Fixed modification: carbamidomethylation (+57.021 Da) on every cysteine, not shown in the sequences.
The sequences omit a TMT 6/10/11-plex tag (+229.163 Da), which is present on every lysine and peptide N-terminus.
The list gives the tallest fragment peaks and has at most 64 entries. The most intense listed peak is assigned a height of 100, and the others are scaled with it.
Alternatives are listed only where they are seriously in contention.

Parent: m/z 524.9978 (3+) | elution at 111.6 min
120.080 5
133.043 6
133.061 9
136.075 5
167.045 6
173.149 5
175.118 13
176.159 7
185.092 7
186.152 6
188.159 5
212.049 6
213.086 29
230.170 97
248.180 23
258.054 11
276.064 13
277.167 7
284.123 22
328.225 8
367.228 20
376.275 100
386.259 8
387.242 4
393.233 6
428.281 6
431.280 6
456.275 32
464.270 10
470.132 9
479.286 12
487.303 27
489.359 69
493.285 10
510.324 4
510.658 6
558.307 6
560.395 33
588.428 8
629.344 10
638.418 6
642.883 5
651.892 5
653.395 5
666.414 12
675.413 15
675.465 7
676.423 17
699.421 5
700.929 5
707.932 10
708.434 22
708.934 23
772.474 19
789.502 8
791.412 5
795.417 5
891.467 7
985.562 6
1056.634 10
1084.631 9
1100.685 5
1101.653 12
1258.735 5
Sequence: SRPLTNSVKL
Conf.: secure, 98%
Theoretical neutral mass: 1571.9765 Da
Precursor mass error: -3.1 ppm
Backbone bonds with an ion: 5 of 9
Source protein: Tetratricopeptide repeat protein 19, mitochondrial (TTC19, Q6DKK2)
Species: Homo sapiens
Matched peaks: 489.359 [y2], 588.428 [y3], 675.465 [y4], 789.502 [y5], 1100.685 [y8], 985.562 [b7], 493.285 [b7 2+], 1084.631 [b8], 772.474 [y5-NH3], 456.275 [b2-NH3], 277.167 [b3-NH3 2+], 666.414 [b4-NH3], 1056.634 [a8], 230.170 [whole tag]

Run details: Species of origin: Homo sapiens. Recorded for this sample: material: lung tissue; clinical group: never-smoker lung adenocarcinoma without EGFR or ALK alteration; extract: tryptic peptides, high-pH reversed-phase fraction, global proteome; fraction: 13. The digest was prepared with trypsin. Instrument used: Q Exactive. Fragmentation used: HCD.